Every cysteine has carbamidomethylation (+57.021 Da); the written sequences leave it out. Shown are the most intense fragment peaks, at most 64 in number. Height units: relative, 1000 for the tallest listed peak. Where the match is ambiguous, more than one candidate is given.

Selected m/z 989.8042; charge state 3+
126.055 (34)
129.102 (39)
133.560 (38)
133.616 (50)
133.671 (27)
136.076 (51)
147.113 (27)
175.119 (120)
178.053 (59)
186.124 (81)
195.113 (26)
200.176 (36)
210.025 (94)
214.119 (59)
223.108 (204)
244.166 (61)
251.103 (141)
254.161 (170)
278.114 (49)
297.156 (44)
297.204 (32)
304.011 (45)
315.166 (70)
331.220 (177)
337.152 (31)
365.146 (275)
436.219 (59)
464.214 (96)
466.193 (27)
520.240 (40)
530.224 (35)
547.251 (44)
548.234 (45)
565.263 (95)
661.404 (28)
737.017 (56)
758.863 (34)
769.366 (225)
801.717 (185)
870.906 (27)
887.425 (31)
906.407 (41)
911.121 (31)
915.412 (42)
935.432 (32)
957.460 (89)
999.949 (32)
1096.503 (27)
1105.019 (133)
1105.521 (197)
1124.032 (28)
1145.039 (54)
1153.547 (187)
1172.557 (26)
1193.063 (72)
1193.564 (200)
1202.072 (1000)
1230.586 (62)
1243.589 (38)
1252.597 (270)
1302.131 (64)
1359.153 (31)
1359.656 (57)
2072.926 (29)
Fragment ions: [(1202.072, "y19 2+"), (365.146, "b3"), (1252.597, "y20 2+"), (223.108, "a2"), (1193.564, "y19-NH3 2+"), (1105.521, "y17 2+ M+1"), (1153.547, "y18 2+"), (331.220, "y2"), (251.103, "b2"), (1105.019, "y17 2+"), (175.119, "y1"), (464.214, "b4"), (565.263, "b5"), (186.124, "internal-NV-CO"), (1193.063, "y19-H2O 2+"), (315.166, "internal-NVT"), (1302.131, "y21 2+"), (436.219, "a4"), (214.119, "internal-NV"), (1359.656, "y22 2+ M+1"), (1145.039, "y18-NH3 2+"), (136.076, "Imm-Y"), (278.114, "internal-YN"), (548.234, "b5-NH3"), (547.251, "b5-H2O"), (297.156, "internal-NVT-H2O"), (520.240, "internal-EIYN"), (1243.589, "y20-H2O 2+"), (758.863, "y11 2+"), (935.432, "y14 2+"), (999.949, "y15 2+"), (1359.153, "y22 2+"), (337.152, "a3"), (870.906, "y13 2+"), (1096.503, "y17-NH3 2+"), (195.113, "internal-PP")]
Shortlist:
1. SYNVTPPPIEESHPYYQEIYNDRR | firm, 99%
PTMs: none | Elemental formula: C133H191N35O43 | Precursor mass error: +2.4 ppm | Matched intensity: 72% | Cleavages seen: 12 of 23 | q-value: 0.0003 | Observed mass: 2966.391 Da | Order not fixed by the main ion series: S1-Y2, P8-I9, S12-H13, P14-D22

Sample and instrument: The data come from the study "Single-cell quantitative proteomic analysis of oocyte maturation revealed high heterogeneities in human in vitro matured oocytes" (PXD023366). The biological material was derived from Homo sapiens. Digest: trypsin. How were the spectra acquired? On Q Exactive HF, using HCD.